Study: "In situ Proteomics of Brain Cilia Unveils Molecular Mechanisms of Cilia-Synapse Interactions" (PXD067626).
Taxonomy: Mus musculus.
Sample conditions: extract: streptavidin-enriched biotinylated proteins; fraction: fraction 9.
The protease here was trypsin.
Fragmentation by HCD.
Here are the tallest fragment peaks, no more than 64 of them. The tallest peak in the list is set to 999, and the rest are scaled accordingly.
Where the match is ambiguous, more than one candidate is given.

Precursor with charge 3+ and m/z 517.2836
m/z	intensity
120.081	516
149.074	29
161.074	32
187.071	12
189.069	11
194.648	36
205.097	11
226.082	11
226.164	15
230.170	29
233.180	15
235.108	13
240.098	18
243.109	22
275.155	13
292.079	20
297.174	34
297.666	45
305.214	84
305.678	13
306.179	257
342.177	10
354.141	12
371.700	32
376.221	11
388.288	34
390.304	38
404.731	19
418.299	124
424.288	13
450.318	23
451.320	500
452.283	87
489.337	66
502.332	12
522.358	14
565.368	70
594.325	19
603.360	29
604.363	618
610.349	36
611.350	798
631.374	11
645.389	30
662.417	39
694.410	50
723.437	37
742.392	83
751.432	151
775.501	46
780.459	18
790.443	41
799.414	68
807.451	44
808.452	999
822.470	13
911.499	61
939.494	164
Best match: (tmtpro)-IADFGMC(cam)K(tmtpro), probability 0.50 / (tmtpro)-LADFGMC(cam)K(tmtpro), probability 0.50
Leucine and isoleucine cannot be told apart here.
Ion assignments, assuming the first:
120.081 F immonium
161.074 GM-CO internal
187.071 AD internal
189.069 GM internal
205.097 FG internal
226.164 y1++
292.079 MC(cam) internal
297.666 y2-NH3++
305.214 intact tag
306.179 y2++
371.700 y3++
390.304 a1
418.299 b1
451.320 y1
489.337 b2
594.325 y2-NH3
604.363 b3
611.350 y2
723.437 a4
742.392 y3
751.432 b4
780.459 a5
790.443 b5-H2O
799.414 y4
808.452 b5
911.499 a6
939.494 b6